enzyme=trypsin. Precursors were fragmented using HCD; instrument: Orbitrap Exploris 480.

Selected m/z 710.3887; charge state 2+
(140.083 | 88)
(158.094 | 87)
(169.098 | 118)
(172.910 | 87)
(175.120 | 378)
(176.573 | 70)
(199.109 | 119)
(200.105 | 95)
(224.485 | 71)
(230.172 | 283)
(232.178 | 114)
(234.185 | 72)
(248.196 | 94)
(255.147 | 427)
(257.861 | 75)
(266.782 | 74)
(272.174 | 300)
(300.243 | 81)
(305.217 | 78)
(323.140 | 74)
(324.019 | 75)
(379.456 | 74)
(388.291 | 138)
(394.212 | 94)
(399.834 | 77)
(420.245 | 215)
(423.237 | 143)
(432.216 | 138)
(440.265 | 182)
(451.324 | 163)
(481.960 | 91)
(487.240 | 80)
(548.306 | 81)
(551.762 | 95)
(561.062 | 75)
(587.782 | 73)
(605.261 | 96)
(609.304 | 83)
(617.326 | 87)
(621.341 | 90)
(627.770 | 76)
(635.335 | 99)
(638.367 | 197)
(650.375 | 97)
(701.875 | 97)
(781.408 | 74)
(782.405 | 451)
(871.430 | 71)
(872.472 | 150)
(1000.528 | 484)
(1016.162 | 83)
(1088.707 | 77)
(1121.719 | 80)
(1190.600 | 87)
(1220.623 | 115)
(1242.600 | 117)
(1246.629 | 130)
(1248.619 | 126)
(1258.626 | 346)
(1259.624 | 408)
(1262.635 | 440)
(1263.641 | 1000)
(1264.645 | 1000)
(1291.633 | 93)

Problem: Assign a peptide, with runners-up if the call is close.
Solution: (+304.21)-DQSFPTPAPR (almost certain)

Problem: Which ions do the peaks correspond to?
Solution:
175.120	y1
272.174	y2
440.265	y4
638.367	y6
872.472	y8
1000.528	y9
420.245	b1
548.306	b2
635.335	b3
782.405	b4
158.094	y1-NH3
255.147	y2-NH3
423.237	y4-NH3
621.341	y6-NH3
617.326	b3-H2O
701.875	precursor-NH3++
305.217	tag ion

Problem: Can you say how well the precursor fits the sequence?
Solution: Error +10.5 ppm vs. calculated m/z 710.3812.